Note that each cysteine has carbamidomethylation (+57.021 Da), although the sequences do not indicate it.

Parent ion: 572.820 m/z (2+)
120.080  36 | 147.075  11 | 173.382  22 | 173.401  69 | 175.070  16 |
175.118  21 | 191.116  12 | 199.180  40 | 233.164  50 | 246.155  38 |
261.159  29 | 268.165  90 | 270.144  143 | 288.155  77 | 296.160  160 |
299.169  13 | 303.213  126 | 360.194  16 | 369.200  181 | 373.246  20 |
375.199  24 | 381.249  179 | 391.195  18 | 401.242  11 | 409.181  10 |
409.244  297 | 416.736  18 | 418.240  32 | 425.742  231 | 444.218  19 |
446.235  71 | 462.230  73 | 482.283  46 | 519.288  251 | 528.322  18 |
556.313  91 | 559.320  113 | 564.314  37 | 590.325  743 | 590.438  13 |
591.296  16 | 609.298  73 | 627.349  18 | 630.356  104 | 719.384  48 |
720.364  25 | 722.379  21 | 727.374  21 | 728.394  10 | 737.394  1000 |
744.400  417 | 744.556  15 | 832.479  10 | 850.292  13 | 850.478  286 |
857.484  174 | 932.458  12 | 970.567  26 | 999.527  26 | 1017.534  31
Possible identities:
- SSLINAIAEAR | 99%
Molecular formula: C48H85N15O17
Monoisotopic mass: 1143.6248 Da
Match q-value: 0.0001
Species: Ferrimicrobium acidiphilum
Stretches of unproven order: none
Fragment matches: 147.075 [a2], 175.070 [b2], 175.118 [y1], 246.155 [y2], 270.144 [b3-H2O], 288.155 [b3], 299.169 [internal-INA], 373.246 [a4], 375.199 [y3], 401.242 [b4], 446.235 [y4], 559.320 [y5], 630.356 [y6], 727.374 [y7-NH3], 744.400 [y7], 857.484 [y8], 970.567 [y9]

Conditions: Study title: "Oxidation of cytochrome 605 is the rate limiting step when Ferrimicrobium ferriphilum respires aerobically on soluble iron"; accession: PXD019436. Material from Ferrimicrobium acidiphilum DSM 19497 was analysed. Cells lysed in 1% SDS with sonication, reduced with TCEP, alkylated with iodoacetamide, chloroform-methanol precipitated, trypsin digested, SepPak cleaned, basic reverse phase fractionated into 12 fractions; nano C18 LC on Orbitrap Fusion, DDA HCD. The digesting enzyme was trypsin. Fragmentation by HCD; spectra measured on Orbitrap Fusion.